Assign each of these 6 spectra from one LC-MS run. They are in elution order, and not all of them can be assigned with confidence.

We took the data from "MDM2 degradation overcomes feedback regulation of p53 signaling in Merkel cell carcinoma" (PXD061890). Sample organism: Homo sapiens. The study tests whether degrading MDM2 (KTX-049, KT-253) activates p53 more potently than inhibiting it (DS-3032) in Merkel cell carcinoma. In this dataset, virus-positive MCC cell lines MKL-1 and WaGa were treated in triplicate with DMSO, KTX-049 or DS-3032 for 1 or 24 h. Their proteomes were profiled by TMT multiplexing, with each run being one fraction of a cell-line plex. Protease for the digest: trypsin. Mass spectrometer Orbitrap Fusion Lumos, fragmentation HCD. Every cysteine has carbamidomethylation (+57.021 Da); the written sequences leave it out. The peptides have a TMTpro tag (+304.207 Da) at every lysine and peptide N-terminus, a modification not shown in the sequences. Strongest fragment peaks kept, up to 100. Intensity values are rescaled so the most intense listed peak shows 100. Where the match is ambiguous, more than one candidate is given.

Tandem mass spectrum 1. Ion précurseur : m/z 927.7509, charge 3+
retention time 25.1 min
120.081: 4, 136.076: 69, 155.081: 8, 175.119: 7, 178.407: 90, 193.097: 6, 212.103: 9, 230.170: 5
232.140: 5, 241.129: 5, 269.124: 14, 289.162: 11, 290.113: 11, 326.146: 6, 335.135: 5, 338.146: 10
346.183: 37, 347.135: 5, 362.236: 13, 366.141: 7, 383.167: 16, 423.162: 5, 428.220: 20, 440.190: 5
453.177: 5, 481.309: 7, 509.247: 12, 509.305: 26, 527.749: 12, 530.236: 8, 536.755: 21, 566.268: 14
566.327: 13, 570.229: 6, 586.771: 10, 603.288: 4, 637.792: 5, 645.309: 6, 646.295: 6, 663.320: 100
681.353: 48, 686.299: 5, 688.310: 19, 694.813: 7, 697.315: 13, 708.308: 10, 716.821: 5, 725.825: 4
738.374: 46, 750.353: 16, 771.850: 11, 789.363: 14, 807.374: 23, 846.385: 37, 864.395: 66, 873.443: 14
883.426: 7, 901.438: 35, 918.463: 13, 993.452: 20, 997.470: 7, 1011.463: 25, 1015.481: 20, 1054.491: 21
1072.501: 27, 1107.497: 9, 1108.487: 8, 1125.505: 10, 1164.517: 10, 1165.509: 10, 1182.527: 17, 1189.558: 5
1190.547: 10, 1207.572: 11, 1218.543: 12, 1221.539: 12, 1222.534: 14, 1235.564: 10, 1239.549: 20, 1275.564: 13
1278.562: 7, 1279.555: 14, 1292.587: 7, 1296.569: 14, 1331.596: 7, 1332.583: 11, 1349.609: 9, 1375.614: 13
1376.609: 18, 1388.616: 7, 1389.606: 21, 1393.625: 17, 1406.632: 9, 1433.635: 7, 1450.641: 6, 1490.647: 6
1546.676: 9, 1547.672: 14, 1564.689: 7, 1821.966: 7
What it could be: not identified
Observed mass: 2780.231 Da

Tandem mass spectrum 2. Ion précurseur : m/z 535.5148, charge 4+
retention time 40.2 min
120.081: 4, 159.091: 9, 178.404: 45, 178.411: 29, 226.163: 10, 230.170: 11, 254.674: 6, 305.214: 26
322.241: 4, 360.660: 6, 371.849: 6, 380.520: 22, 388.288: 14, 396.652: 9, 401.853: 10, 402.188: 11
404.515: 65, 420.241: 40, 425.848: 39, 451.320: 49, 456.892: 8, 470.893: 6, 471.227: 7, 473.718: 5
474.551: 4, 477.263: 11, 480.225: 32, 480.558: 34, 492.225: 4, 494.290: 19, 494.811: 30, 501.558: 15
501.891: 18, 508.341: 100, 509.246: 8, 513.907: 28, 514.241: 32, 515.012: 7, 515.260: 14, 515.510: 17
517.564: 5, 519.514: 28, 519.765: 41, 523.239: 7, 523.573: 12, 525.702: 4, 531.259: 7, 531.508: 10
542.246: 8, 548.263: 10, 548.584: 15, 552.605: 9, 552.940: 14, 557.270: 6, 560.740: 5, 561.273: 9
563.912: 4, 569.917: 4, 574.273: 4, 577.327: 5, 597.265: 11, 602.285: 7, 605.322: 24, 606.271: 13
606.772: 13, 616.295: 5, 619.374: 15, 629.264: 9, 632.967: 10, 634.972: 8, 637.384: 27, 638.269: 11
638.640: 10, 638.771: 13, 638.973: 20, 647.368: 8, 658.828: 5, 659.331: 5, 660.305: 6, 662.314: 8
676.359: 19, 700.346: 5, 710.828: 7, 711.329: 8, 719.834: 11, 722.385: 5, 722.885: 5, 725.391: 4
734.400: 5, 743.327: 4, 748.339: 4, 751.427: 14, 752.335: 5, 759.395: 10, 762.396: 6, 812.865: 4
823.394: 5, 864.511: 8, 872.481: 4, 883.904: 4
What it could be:
1) DGQAM(ox)LWDLNEGK plus a calcium ion in place of two protons (+37.947 Da), site not determined (fairly confident)
Protein: Small ribosomal subunit protein RACK1 (RACK1, P63244); Organism: Homo sapiens; Observed mass: 2138.030 Da
Peak annotations: 508.341 (y2), 451.320 (y1), 519.765 (precursor-CH4SO⁴⁺ 13C), 420.241 (b1), 519.514 (precursor-CH4SO⁴⁺), 637.384 (y3), 305.214 (intact tag), 605.322 (b3), 676.359 (b4), 619.374 (y3-H2O), 751.427 (y4), 477.263 (b2), 226.163 (y1²⁺), 531.508 (precursor-NH3⁴⁺ 13C), 759.395 (b5-CH4SO), 159.091 (W immonium), 864.511 (y5), 509.246 (y6²⁺), 531.259 (precursor-NH3⁴⁺), 602.285 (y7²⁺), 254.674 (y2²⁺), 659.331 (b4-NH3), 823.394 (b5), 734.400 (y4-NH3), 577.327 (a3), 658.828 (y8²⁺), 872.481 (b6-CH4SO)

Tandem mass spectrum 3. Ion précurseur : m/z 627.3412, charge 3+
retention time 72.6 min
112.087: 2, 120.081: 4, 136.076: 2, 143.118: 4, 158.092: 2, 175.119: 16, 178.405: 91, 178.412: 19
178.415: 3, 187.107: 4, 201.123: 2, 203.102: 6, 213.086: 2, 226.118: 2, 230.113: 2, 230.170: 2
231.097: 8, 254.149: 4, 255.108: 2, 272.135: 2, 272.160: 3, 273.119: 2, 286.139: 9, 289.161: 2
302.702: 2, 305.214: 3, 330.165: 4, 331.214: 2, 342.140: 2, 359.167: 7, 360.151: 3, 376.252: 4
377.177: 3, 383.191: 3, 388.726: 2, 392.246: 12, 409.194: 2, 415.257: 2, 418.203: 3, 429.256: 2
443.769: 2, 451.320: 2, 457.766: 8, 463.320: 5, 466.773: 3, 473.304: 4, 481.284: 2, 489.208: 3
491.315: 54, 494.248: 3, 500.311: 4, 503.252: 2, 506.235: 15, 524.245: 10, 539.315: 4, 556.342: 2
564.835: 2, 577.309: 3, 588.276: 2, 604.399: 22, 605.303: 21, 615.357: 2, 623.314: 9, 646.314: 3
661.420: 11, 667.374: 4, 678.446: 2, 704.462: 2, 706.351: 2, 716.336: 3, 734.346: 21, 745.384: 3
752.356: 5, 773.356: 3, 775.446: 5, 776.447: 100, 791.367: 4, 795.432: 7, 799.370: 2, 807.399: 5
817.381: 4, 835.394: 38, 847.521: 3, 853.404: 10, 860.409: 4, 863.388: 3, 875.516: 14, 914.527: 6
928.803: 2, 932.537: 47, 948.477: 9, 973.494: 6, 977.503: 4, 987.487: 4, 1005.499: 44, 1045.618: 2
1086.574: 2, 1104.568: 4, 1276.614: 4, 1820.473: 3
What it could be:
1) SVLGDVGITEVFSD(-h2o)R (leaning)
2) SVLGDVGITEVFS(-h2o)DR (doubtful)
Localization is not certain.
Protein: Alpha-1-antiproteinase (SERPINA1, P34955); Organism: Bos taurus; Observed mass: 1879.002 Da
Peak annotations (top candidate): 776.447 (b5), 491.315 (b2), 932.537 (b7), 1005.499 (y9), 835.394 (y7), 604.399 (b3), 734.346 (y6), 605.303 (y5), 175.119 (y1), 506.235 (y4), 875.516 (b6), 392.246 (b1), 661.420 (b4), 948.477 (y8), 286.139 (int. LGD), 231.097 (int. TE), 359.167 (y3), 914.527 (b7-H2O), 203.102 (int. TE-CO), 463.320 (a2), 254.149 (int. GIT-H2O), 120.081 (F immonium), 1276.614 (y12), 817.381 (y7-H2O), 473.304 (b2-H2O), 330.165 (int. TEV), 1104.568 (y10), 987.487 (y9-H2O), 272.160 (int. GIT), 716.336 (y6-H2O), 489.208 (y4-NH3), 847.521 (a6), 418.203 (y7²⁺), 494.248 (y9-H2O²⁺), 305.214 (intact tag), 255.108 (y2-NH3), 503.252 (y9²⁺), 272.135 (y2), 1045.618 (b8), 213.086 (int. TE-H2O), 112.087 (R-NH3 immonium), 158.092 (y1-NH3), 342.140 (y3-NH3), 588.276 (y5-NH3), 409.194 (y7-H2O²⁺)

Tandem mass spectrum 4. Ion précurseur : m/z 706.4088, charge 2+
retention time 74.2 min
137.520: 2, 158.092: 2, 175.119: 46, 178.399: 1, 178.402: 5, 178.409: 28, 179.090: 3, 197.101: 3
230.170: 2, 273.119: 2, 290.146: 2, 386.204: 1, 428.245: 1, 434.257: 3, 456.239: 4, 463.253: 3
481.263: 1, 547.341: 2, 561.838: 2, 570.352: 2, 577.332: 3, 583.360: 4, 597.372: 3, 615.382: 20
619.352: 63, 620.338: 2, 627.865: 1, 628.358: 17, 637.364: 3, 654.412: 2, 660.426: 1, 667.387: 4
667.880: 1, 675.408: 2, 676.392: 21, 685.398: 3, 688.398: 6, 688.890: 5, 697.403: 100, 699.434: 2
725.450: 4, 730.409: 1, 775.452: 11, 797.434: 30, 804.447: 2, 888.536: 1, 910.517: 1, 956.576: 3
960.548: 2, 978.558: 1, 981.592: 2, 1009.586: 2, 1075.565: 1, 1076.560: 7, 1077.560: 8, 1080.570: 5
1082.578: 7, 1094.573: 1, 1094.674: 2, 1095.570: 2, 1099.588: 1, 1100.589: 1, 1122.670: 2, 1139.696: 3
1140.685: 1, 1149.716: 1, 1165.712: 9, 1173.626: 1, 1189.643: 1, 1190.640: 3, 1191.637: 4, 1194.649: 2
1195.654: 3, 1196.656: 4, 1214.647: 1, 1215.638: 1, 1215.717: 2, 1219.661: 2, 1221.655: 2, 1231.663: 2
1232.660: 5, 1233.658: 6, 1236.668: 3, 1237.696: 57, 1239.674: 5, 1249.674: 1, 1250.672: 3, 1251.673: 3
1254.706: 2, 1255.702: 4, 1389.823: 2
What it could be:
1) EIIDLVLDR and a sodium ion in place of a proton (+21.982 Da), position not fixed by the fragments (fairly confident)
Observed mass: 1410.803 Da
Peak annotations: 697.403 (precursor-H2O²⁺), 1237.696 (b8), 175.119 (y1), 797.434 (b4), 615.382 (y5), 456.239 (b1), 956.576 (y8), 597.372 (y5-H2O), 1094.674 (a7), 1122.670 (b7), 273.119 (y2-NH3), 1009.586 (b6), 290.146 (y2), 981.592 (a6), 158.092 (y1-NH3), 654.412 (a3), 428.245 (a1), 730.409 (y6), 910.517 (b5), 386.204 (y3-NH3)

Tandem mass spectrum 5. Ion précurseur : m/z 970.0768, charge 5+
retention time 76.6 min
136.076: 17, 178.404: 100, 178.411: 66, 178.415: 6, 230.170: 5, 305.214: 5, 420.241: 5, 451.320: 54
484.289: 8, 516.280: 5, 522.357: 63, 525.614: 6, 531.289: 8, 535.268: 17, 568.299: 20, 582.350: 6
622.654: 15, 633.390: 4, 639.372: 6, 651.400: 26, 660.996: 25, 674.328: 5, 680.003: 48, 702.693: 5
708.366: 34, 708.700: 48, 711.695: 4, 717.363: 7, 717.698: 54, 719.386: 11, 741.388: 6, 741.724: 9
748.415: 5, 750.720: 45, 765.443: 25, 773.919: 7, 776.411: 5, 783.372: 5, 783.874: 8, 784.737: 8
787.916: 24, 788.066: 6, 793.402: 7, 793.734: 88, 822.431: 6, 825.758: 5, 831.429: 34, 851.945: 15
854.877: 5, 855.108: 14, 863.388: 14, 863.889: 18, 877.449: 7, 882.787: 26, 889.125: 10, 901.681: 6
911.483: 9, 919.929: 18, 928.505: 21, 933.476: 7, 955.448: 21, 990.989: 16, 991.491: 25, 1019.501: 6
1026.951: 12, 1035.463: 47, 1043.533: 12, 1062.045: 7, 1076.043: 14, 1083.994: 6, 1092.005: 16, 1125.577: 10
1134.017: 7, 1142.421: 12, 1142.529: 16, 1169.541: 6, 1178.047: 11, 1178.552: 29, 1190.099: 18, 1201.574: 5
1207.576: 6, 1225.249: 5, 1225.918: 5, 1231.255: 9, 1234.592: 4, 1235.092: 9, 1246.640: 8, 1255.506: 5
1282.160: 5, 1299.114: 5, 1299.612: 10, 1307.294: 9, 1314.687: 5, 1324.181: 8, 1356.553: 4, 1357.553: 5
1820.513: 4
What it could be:
1) DDKPVNCHQYDGLVELATICALCNDSALDYNEAK, carrying a sodium ion in place of a proton (+21.982 Da) at an undetermined site (fairly confident)
Protein: Sarcoplasmic/endoplasmic reticulum calcium ATPase 2 (ATP2A2, P16615); Organism: Homo sapiens; Observed mass: 4845.348 Da
Peak annotations: 793.734 (b15³⁺), 522.357 (y2), 451.320 (y1), 717.698 (b13³⁺), 680.003 (b12³⁺), 1035.463 (y15²⁺), 750.720 (b14³⁺), 831.429 (b16³⁺), 1178.552 (y18²⁺ 13C), 651.400 (y3), 765.443 (y4), 991.491 (b11²⁺ 13C), 660.996 (b11³⁺), 787.916 (b8²⁺), 955.448 (y14²⁺), 928.505 (y5), 568.299 (b9³⁺), 919.929 (y13²⁺), 863.889 (y12²⁺ 13C), 1190.099 (b15²⁺), 136.076 (Y immonium), 535.268 (b2), 1142.529 (y17²⁺), 990.989 (b11²⁺), 1092.005 (y16²⁺), 851.945 (b9²⁺), 622.654 (b10³⁺), 863.388 (y12²⁺), 1076.043 (b13²⁺), 855.108 (b17³⁺), 1043.533 (y6), 1026.951 (y15-NH3²⁺), 1178.047 (y18²⁺), 719.386 (b7²⁺), 1125.577 (b14²⁺), 1299.612 (y20²⁺ 13C), 911.483 (y5-NH3), 1235.092 (y19²⁺ 13C), 484.289 (b3²⁺), 1324.181 (b18-NH3²⁺), 1246.640 (b16²⁺), 783.874 (y11²⁺ 13C), 933.476 (b10²⁺), 1134.017 (y17-NH3²⁺), 582.350 (b5²⁺), 1169.541 (y18-NH3²⁺), 525.614 (b8³⁺), 639.372 (b6²⁺), 1019.501 (b12²⁺), 783.372 (y11²⁺), 1299.114 (y20²⁺), 420.241 (b1), 1282.160 (b17²⁺), 1314.687 (y9), 305.214 (intact tag), 854.877 (y12-NH3²⁺), 748.415 (y4-NH3), 1234.592 (y19²⁺), 633.390 (y3-H2O)

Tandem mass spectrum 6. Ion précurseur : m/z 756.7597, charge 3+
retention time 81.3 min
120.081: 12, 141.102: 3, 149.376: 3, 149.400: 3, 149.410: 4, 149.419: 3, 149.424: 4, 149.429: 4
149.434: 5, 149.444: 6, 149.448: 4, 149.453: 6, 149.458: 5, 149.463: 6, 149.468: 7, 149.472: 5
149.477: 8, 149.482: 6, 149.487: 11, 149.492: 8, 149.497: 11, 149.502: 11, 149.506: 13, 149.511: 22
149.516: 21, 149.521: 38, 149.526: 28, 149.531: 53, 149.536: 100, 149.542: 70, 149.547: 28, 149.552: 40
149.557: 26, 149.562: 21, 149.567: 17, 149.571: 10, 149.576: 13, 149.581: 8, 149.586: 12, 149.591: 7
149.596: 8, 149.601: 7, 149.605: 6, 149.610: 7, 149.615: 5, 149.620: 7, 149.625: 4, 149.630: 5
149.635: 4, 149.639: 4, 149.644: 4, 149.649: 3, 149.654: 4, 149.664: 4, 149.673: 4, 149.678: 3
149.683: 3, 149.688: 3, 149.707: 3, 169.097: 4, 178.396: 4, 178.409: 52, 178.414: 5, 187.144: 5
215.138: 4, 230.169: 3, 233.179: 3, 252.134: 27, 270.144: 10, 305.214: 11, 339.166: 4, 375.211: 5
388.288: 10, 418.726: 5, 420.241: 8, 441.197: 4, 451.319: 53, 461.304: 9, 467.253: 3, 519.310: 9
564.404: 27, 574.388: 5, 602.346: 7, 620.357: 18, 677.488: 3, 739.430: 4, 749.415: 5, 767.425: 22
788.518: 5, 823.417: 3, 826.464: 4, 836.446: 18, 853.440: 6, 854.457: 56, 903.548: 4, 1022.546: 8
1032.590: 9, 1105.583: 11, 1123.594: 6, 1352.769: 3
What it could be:
1) DVTFSPATIEN(-nh3)ELIK (leaning)
Observed mass: 2267.257 Da
Peak annotations: 854.457 (b5), 451.319 (y1), 564.404 (y2), 252.134 (int. PAT-H2O), 767.425 (b4), 620.357 (b3), 836.446 (b5-H2O), 120.081 (F immonium), 1105.583 (b8-H2O), 305.214 (intact tag), 270.144 (int. PAT), 519.310 (b2), 1032.590 (y6), 1022.546 (b7), 420.241 (b1), 602.346 (b3-H2O), 1123.594 (b8), 788.518 (y4-H2O), 749.415 (b4-H2O), 739.430 (a4), 441.197 (int. TIEN(-nh3)), 826.464 (a5), 903.548 (y5), 677.488 (y3)